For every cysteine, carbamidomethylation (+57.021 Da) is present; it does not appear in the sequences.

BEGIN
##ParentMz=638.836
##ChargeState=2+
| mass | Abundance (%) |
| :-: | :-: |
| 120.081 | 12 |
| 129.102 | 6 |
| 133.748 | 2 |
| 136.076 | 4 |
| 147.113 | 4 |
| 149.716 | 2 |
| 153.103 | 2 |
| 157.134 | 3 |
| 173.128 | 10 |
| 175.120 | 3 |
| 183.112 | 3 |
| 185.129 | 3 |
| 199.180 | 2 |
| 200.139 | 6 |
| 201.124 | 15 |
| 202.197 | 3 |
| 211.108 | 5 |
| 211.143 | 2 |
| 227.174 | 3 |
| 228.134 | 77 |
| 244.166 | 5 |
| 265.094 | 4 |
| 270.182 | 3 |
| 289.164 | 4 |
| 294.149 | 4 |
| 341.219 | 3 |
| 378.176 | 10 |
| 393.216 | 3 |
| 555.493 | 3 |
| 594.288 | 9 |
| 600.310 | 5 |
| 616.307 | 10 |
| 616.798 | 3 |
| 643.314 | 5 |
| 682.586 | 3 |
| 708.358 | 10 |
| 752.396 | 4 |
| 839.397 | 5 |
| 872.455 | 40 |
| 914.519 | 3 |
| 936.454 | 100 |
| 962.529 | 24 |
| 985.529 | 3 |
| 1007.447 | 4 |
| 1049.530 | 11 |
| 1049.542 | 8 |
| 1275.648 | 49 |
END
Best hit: LNLPMSEVVM[+15.9949]K [99%]
Elemental formula: C55H97N13O17S2
Calculated monoisotopic mass: 1275.6567 Da
Matched intensity: 55%
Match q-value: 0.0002
Protein: E1 ubiquitin-activating enzyme (LOC113501820, A0A7E5WEQ8)
Residues: 993-1003
Species: Trichoplusia ni
Measured neutral mass: 1275.657 Da
Order not fixed by the main ion series: L1-N2, S6-V8
Ions assigned:
147.113: y1 +K
294.149: y2 +M[+15.9949]
393.216: y3 +V
708.358: y6 +SEV
839.397: y7 +M
936.454: y8 +P
1049.542: y9 +L
228.134: b2 +LN
341.219: b3 +L
129.102: y1-H2O
872.455: y8-CH4SO
211.108: b2-NH3
200.139: a2
211.143: int. LP
643.314: int. PMSEVV

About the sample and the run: Species listed for the study: Spodoptera frugiperda and Trichoplusia ni. Recorded for this sample: strain: High Five; material: cells; extract: tryptic peptides, high pH reversed-phase prefractionated; method: MaxQuant Andromeda peak list, HCD FTMS. Digested with trypsin. Where isotope peaks gave a fragment's charge, it was converted to its singly charged m/z.